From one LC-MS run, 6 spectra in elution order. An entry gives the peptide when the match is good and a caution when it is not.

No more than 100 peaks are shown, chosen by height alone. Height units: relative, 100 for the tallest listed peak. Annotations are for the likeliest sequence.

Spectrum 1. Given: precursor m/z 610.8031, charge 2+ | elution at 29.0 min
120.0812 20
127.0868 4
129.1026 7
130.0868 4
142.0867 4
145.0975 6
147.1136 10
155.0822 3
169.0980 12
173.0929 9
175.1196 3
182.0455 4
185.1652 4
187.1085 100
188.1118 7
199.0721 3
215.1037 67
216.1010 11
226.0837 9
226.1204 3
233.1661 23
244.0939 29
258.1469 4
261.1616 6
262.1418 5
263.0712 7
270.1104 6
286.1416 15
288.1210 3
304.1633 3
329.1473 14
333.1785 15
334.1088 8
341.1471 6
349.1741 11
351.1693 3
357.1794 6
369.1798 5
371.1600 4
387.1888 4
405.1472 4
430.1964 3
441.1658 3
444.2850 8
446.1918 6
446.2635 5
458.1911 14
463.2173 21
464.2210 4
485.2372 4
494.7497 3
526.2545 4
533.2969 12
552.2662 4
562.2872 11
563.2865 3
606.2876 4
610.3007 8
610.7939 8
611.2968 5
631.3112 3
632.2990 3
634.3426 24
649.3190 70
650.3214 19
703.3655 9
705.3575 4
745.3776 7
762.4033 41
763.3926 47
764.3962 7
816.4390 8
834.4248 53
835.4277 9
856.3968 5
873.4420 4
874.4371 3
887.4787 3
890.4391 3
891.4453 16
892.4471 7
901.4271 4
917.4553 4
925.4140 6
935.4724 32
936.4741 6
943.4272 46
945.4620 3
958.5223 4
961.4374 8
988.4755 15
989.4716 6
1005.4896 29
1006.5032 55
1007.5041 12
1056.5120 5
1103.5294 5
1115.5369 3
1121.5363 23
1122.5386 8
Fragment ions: none made
Peptide matches: no confident match

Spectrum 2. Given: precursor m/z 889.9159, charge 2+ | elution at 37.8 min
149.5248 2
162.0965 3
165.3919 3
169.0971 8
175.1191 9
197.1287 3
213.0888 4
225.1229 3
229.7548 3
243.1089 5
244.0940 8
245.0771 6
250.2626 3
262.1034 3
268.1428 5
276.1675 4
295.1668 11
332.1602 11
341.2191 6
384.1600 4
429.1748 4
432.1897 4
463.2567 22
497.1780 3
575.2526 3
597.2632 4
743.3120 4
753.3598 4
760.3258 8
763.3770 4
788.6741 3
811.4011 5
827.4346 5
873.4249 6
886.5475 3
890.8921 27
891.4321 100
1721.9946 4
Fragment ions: none made
Peptide matches: unidentified

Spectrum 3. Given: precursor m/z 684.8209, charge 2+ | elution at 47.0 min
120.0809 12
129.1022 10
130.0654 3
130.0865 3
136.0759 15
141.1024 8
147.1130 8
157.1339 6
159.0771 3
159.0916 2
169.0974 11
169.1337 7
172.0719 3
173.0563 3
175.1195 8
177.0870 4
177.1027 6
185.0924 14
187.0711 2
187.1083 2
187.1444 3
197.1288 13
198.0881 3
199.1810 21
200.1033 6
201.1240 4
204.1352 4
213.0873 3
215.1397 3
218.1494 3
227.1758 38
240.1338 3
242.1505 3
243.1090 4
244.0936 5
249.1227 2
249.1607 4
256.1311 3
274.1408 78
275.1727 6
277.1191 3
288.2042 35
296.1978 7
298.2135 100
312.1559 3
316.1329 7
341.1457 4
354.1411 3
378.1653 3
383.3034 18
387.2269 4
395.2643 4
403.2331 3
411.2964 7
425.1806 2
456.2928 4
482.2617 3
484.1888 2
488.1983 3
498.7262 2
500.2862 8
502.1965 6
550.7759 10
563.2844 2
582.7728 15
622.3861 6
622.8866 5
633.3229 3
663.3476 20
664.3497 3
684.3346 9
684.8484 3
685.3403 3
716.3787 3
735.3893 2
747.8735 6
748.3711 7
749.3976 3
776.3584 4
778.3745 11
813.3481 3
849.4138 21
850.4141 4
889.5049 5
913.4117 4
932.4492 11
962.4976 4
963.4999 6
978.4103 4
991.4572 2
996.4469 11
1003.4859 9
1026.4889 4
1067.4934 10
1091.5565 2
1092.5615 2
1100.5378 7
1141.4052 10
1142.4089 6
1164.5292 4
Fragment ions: 175.1195 [y1] | 288.2042 [y2] | 403.2331 [y3] | 500.2862 [y4] | 663.3476 [y5] | 778.3745 [y6] | 849.4138 [y7] | 1067.4934 [y9] | 1164.5292 [y10] | 582.7728 [y10++] | 177.1027 [a2] | 316.1329 [internal PSM] | 502.1965 [internal PSMAD] | 120.0809 [imm(F)] | 136.0759 [imm(Y)] | 664.3497 [y5 13C] | 850.4141 [y7 13C]
Peptide matches:
#1 GFPSMADYPDLR (0.99)
Modified residues: none; Elemental formula: C61H89N15O19S; Order not shown by the fragments: G1-F2, S4-M5

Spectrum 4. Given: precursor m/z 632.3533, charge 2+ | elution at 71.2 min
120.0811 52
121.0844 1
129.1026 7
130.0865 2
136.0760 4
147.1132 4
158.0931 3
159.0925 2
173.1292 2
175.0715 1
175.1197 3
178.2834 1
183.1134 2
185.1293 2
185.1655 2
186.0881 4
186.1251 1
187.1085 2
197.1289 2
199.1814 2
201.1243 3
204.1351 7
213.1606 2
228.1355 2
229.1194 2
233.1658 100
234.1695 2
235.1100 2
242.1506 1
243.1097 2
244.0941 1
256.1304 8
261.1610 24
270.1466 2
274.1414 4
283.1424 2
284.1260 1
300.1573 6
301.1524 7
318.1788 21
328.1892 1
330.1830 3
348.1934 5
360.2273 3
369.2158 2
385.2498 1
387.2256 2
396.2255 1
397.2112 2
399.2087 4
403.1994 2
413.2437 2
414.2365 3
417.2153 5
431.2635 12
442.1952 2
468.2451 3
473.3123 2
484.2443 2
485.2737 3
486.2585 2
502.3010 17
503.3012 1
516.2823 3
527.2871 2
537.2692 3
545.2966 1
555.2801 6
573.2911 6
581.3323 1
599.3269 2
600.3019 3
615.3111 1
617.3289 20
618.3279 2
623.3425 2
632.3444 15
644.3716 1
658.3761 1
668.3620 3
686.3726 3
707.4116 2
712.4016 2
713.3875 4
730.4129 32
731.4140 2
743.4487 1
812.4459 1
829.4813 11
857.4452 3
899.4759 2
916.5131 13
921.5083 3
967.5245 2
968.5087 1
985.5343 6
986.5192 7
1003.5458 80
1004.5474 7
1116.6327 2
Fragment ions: 147.1132 [y1] | 204.1351 [y2] | 318.1788 [y3] | 431.2635 [y4] | 502.3010 [y5] | 617.3289 [y6] | 730.4129 [y7] | 829.4813 [y8] | 916.5131 [y9] | 1116.6327 [y11] | 348.1934 [b3] | 129.1026 [y1-H2O] | 130.0865 [y1-NH3] | 186.1251 [y2-H2O] | 187.1085 [y2-NH3] | 301.1524 [y3-NH3] | 414.2365 [y4-NH3] | 485.2737 [y5-NH3] | 600.3019 [y6-NH3] | 712.4016 [y7-H2O] | 713.3875 [y7-NH3] | 330.1830 [b3-H2O] | 417.2153 [b4-H2O] | 516.2823 [b5-H2O] | 623.3425 [precursor-H2O++] | 300.1573 [internal LDA] | 328.1892 [internal VLD] | 387.2256 [internal VTSV] | 413.2437 [internal LDAL] | 120.0811 [imm(F)] | 121.0844 [imm(F) 13C] | 503.3012 [y5 13C] | 618.3279 [y6 13C] | 731.4140 [y7 13C]
Peptide matches:
#1 FVTSVLDALNGK (0.99)
Modified residues: none; Elemental formula: C57H94N14O18; Order not shown by the fragments: V2-T3

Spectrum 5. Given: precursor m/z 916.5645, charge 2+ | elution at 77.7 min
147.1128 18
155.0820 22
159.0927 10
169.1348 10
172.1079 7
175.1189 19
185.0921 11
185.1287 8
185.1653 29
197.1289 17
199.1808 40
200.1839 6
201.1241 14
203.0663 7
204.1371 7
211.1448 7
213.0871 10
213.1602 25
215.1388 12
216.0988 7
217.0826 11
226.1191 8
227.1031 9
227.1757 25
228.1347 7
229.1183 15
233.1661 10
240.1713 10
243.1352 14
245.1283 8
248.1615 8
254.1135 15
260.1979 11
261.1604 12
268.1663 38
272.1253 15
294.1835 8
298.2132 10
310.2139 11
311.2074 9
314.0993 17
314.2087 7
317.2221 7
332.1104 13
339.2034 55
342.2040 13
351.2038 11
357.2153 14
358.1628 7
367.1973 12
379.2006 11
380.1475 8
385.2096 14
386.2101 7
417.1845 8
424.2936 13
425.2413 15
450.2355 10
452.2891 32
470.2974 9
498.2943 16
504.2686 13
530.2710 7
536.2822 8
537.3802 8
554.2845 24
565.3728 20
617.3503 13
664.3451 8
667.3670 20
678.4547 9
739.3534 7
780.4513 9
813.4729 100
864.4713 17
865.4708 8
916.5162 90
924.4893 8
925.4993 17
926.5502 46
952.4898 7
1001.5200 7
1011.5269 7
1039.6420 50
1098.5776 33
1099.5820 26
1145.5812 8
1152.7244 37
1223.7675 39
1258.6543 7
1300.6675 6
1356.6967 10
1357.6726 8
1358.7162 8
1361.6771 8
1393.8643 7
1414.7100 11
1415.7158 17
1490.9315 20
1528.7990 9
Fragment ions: 147.1128 [y1] | 260.1979 [y2] | 504.2686 [y4] | 617.3503 [y5] | 813.4729 [y7] | 926.5502 [y8] | 1039.6420 [y9] | 1152.7244 [y10] | 1223.7675 [y11] | 1393.8643 [y13] | 1490.9315 [y14] | 227.1757 [b2] | 342.2040 [b3] | 199.1808 [a2] | 314.2087 [a3] | 268.1663 [internal PGL] | 298.2132 [internal LAI] | 310.2139 [internal LPV] | 339.2034 [internal PGLA] | 358.1628 [internal IDE] | 425.2413 [internal PVID] | 452.2891 [internal PGLAI] | 554.2845 [internal PVIDE] | 565.3728 [internal PGLAIL] | 667.3670 [internal PVIDEI] | 200.1839 [a2 13C]
Peptide matches:
#1 ILDPGLAILLPVIDEIK (0.99)
Modified residues: none; Elemental formula: C87H150N18O24; Order not shown by the fragments: G5-L6, P11-V12, D14-E15

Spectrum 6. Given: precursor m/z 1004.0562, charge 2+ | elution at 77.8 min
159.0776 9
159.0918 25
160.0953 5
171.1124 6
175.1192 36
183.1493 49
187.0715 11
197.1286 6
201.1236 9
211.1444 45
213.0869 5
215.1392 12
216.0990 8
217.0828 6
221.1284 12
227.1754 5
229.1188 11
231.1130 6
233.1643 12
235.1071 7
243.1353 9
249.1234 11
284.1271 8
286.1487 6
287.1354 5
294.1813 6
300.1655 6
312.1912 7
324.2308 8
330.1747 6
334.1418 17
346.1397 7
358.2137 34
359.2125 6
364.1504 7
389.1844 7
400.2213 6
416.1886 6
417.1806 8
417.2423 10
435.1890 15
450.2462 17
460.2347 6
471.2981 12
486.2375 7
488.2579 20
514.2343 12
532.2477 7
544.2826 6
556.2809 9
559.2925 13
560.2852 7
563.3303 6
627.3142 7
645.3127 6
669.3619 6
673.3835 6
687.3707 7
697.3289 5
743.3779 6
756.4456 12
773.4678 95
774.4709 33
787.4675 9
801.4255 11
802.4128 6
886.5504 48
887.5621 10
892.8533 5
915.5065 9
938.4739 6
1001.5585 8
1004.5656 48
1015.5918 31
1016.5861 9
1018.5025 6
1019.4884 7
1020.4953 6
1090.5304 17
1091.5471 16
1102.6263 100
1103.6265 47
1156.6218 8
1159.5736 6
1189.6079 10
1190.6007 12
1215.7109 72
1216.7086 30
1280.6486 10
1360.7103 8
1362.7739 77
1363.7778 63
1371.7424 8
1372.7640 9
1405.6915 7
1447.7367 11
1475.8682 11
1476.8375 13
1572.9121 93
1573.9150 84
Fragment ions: 175.1192 [y1] | 450.2462 [y3] | 563.3303 [y4] | 773.4678 [y6] | 886.5504 [y7] | 1015.5918 [y8] | 1102.6263 [y9] | 1215.7109 [y10] | 1362.7739 [y11] | 1475.8682 [y12] | 1572.9121 [y13] | 187.0715 [b2] | 334.1418 [b3] | 435.1890 [b4] | 532.2477 [b5] | 286.1487 [y2-NH3] | 756.4456 [y6-NH3] | 673.3835 [y11-NH3++] | 417.1806 [b4-H2O] | 514.2343 [b5-H2O] | 627.3142 [b6-H2O] | 159.0776 [a2] | 183.1493 [internal PI-CO] | 201.1236 [internal LS] | 211.1444 [internal PI] | 215.1392 [internal EI-CO] | 217.0828 [internal SE] | 221.1284 [internal FT-CO] | 227.1754 [internal IL] | 231.1130 [internal FT-H2O] | 243.1353 [internal EI] | 249.1234 [internal FT] | 294.1813 [internal TPI-H2O] | 312.1912 [internal TPI] | 324.2308 [internal IPI] | 346.1397 [internal DFT-H2O] | 358.2137 [internal PIF] | 364.1504 [internal DFT] | 471.2981 [internal PIFL] | 687.3707 [internal PIFLSE] | 774.4709 [y6 13C] | 1016.5861 [y8 13C] | 1103.6265 [y9 13C] | 1216.7086 [y10 13C] | 1363.7778 [y11 13C] | 1573.9150 [y13 13C]
Peptide matches:
#1 ADFTPIFLSEIPILFQR (0.99)
Modified residues: none; Elemental formula: C97H147N21O25; Order not shown by the fragments: A1-D2, P12-I13, F15-Q16

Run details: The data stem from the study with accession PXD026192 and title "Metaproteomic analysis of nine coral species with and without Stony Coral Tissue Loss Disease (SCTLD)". Metaproteomic survey of the coral holobiont in nine reef-building coral species sampled as apparently healthy colonies or colonies with Stony Coral Tissue Loss Disease (SCTLD), to find molecular traits of disease progression shared across species. The runs here cover six species. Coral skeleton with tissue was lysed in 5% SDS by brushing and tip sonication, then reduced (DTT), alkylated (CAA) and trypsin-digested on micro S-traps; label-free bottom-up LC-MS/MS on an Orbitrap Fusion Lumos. Recorded for this sample: organism: Colpophyllia natans; material: coral nubbin (tissue with skeleton). The digest was prepared with trypsin. Analysis was carried out on Orbitrap Fusion Lumos.